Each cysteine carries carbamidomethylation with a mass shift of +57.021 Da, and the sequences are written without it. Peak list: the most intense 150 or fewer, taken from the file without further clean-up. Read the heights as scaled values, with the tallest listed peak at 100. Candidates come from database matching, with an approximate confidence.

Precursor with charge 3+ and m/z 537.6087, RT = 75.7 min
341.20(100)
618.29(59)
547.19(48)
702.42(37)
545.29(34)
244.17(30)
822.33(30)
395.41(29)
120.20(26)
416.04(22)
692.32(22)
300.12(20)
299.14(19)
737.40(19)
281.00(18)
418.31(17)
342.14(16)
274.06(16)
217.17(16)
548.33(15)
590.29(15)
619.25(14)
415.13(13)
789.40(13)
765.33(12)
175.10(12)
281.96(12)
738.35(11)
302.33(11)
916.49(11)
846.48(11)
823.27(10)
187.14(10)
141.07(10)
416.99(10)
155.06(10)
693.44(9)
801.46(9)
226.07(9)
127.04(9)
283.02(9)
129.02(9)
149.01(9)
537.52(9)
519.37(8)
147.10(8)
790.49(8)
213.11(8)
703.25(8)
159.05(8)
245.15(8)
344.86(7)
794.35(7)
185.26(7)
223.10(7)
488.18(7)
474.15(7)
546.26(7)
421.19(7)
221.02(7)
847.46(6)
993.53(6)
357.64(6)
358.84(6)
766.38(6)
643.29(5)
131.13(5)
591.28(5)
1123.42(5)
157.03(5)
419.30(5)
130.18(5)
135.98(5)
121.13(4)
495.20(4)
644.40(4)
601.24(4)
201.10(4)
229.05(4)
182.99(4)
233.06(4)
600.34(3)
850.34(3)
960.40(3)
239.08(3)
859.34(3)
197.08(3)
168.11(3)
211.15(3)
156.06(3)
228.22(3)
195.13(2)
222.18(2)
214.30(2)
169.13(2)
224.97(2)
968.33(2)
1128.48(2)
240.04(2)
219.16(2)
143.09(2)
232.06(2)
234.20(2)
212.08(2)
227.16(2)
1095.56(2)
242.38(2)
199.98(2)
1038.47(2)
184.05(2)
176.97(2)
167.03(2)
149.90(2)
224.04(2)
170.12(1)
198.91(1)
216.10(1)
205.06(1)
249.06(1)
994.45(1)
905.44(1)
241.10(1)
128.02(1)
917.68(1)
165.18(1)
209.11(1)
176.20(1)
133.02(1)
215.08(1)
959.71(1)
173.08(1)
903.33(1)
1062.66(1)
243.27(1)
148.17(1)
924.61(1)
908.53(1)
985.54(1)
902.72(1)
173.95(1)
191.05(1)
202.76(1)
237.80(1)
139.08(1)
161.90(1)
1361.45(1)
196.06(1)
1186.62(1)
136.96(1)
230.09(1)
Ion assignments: 120.20: imm. F, 129.02: a1+ or y1-H2O+, 147.10: y1+, 244.17: y2+, 274.06: b4++, 341.20: y3+, 395.41: y7++, 418.31: b3+, 419.30: b3+ isotope, 488.18: y4+, 545.29: y5+, 546.26: y5+ isotope, 547.19: b4+, 548.33: b4+ isotope, 590.29: a5+, 600.34: b5-H2O+, 601.24: b5-NH3+, 618.29: b5+, 619.25: b5+ isotope, 692.32: y6+, 693.44: y6+ isotope, 765.33: b6+, 766.38: b6+ isotope, 789.40: y7+, 790.49: y7+ isotope, 822.33: b7+, 823.27: b7+ isotope, 846.48: y8+, 847.46: y8+ isotope, 993.53: y9+, 994.45: y9+ isotope, 1123.42: b10+
Hits:
1) RFNEAFGPFGFPPK | 99%
PTMs: none; Theoretical neutral mass: 1609.8041 Da; Precursor mass error: +0.1 ppm; Matched intensity: 49%; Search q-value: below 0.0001; Protein match: Long-chain-fatty-acid--AMP ligase FadD32 (fadD32, A0R618); Location: 324-337

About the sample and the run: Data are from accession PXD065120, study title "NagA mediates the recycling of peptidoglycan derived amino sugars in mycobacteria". In terms of species, the sample is from Mycolicibacterium smegmatis. Recorded for this sample: material: whole cells; medium: Middlebrook 7H9; time: mid-exponential phase (OD600 0.8); genotype: nagA deletion mutant. Protease for the digest: trypsin. The mass spectrometer used for acquisition was Orbitrap Fusion. The fragment scans are low resolution (about ±0.5 m/z).